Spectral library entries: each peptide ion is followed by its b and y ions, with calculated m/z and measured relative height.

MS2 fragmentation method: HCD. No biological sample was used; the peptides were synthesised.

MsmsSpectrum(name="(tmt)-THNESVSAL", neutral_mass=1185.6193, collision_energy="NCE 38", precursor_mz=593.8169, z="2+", data=[(132.102,100,"y1"),(203.139,100,"y2"),(290.171,30,"y3"),(331.218,30,"b1"),(356.185,769,"b4 2+"),(399.701,999,"b5 2+"),(449.235,50,"b6 2+"),(468.277,270,"b2"),(492.751,130,"b7 2+"),(528.270,40,"b8 2+"),(582.320,80,"b3"),(711.362,150,"b4"),(798.394,220,"b5"),(897.463,80,"b6"),(984.495,20,"b7")])

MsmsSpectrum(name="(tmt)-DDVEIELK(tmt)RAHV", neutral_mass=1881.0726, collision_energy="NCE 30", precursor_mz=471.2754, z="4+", data=[(255.145,120,"y2"),(318.213,10,"y6 3+"),(326.182,30,"y3"),(345.197,100,"b1"),(361.228,20,"y7 3+"),(398.922,110,"y8 3+"),(420.274,50,"y5 2+"),(441.936,60,"y9 3+"),(460.224,919,"b2"),(476.816,310,"y6 2+"),(519.640,50,"b9 3+"),(541.338,939,"y7 2+"),(543.319,60,"b10 3+"),(559.292,609,"b3"),(589.005,290,"b11 3+"),(597.880,999,"y8 2+"),(662.401,410,"y9 2+"),(688.335,509,"b4"),(801.419,40,"b5")])

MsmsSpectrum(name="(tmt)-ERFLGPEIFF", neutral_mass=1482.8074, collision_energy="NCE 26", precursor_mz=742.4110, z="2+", data=[(166.086,60,"y1"),(313.155,310,"y2"),(359.213,50,"b1"),(465.274,60,"b6 2+"),(515.314,40,"b2"),(529.795,679,"b7 2+"),(586.337,749,"b8 2+"),(659.871,999,"b9 2+"),(662.382,30,"b3"),(709.356,30,"y6"),(775.466,90,"b4"),(832.488,70,"b5"),(1058.583,300,"b7"),(1125.609,30,"y9"),(1171.667,280,"b8"),(1318.736,40,"b9")])

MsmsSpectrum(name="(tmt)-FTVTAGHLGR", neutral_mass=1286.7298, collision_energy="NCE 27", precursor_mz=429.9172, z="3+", data=[(175.119,120,"y1"),(232.140,360,"y2"),(241.645,849,"y4 2+"),(270.156,659,"y5 2+"),(305.675,529,"y6 2+"),(345.224,849,"y3"),(356.198,509,"y7 2+"),(377.239,110,"b1"),(405.733,20,"y8 2+"),(456.257,30,"y9 2+"),(472.264,280,"b7 2+"),(478.286,899,"b2"),(482.283,460,"y4"),(539.305,999,"y5"),(557.316,20,"b9 2+"),(577.355,859,"b3"),(610.342,679,"y6"),(678.402,380,"b4"),(711.390,360,"y7"),(749.440,140,"b5"),(806.461,340,"b6"),(911.506,20,"y9")])

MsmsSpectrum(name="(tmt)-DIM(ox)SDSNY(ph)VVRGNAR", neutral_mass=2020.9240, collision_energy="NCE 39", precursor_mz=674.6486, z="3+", data=[(175.119,470,"y1"),(246.156,110,"y2"),(287.164,120,"y5 2+"),(336.699,160,"y6 2+"),(345.197,559,"b1"),(360.199,60,"y3"),(386.233,130,"y7 2+"),(417.220,470,"y4"),(458.281,310,"b2"),(507.748,60,"y8 2+"),(564.769,100,"y9 2+"),(573.322,30,"y5"),(605.317,80,"b3"),(608.285,999,"y10 2+"),(665.799,130,"y11 2+"),(672.390,40,"y6"),(692.349,20,"b4"),(709.315,110,"y12 2+"),(807.376,190,"b5"),(888.895,10,"b13 2+"),(894.408,20,"b6"),(924.413,10,"b14 2+"),(1008.451,20,"b7"),(1014.488,10,"y8"),(1215.563,10,"y10")])

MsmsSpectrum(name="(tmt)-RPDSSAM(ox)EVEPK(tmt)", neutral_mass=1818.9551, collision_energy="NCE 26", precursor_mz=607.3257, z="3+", data=[(237.168,180,"y2 2+"),(299.679,420,"b3 2+"),(343.195,20,"b4 2+"),(376.276,100,"y1"),(386.271,30,"b1"),(386.711,20,"b5 2+"),(422.230,50,"b6 2+"),(473.328,999,"y2"),(495.747,120,"b7 2+"),(560.269,360,"b8 2+"),(598.351,30,"b3"),(609.803,430,"b9 2+"),(674.324,829,"b10 2+"),(701.440,140,"y4"),(830.482,70,"y5"),(843.452,30,"b6"),(990.488,20,"b7"),(1119.530,20,"b8"),(1222.619,70,"y9"),(1347.641,20,"b10")])

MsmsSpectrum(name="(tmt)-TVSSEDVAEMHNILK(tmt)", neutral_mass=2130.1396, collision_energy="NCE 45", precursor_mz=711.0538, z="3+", data=[(331.218,200,"b1"),(376.276,529,"y1"),(427.276,10,"y5 2+"),(430.286,180,"b2"),(489.360,340,"y2"),(517.318,180,"b3"),(602.444,140,"y3"),(604.350,120,"b4"),(716.487,170,"y4"),(733.393,130,"b5"),(848.420,999,"b6"),(853.546,30,"y5"),(947.488,190,"b7"),(1018.525,150,"b8"),(1147.568,130,"b9"),(1278.609,20,"b10")])

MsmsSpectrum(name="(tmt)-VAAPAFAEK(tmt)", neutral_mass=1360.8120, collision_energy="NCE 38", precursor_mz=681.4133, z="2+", data=[(329.239,639,"b1"),(376.276,659,"y1"),(400.276,999,"b2"),(446.260,50,"y6 2+"),(471.313,979,"b3"),(505.318,240,"y2"),(568.366,50,"b4"),(576.355,260,"y3"),(639.403,120,"b5"),(723.424,170,"y4"),(786.471,140,"b6"),(794.461,70,"y5"),(857.508,80,"b7"),(891.514,929,"y6"),(962.551,240,"y7"),(986.551,110,"b8"),(1033.588,360,"y8")])

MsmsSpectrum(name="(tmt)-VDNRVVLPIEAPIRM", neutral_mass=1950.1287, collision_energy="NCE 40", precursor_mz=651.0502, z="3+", data=[(150.058,30,"y1"),(306.159,50,"y2"),(329.239,200,"b1"),(357.708,440,"b4 2+"),(407.243,160,"b5 2+"),(419.243,20,"y3"),(444.266,999,"b2"),(456.777,250,"b6 2+"),(463.760,30,"y8 2+"),(513.319,380,"b7 2+"),(516.296,130,"y4"),(558.308,70,"b3"),(561.845,250,"b8 2+"),(587.333,490,"y5"),(618.387,290,"b9 2+"),(682.909,749,"b10 2+"),(716.376,180,"y6"),(718.427,390,"b11 2+"),(754.443,490,"y13 2+"),(766.954,30,"b12 2+"),(811.956,30,"y14 2+"),(813.478,30,"b5"),(823.496,60,"b13 2+"),(829.460,130,"y7"),(912.546,40,"b6"),(926.513,549,"y8"),(1025.630,40,"b7"),(1039.597,120,"y9"),(1138.665,90,"y10"),(1237.734,60,"y11")])

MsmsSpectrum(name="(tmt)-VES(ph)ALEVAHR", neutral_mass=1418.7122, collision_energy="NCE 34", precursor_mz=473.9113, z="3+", data=[(156.593,70,"y2 2+"),(175.119,390,"y1"),(192.111,90,"y3 2+"),(241.645,120,"y4 2+"),(306.167,60,"y5 2+"),(312.178,260,"y2"),(329.239,130,"b1"),(362.709,40,"y6 2+"),(383.215,899,"y3"),(458.281,120,"b2"),(482.283,999,"y4"),(611.326,949,"y5"),(696.317,70,"b4"),(724.410,90,"y6"),(809.401,80,"b5"),(938.443,60,"b6")])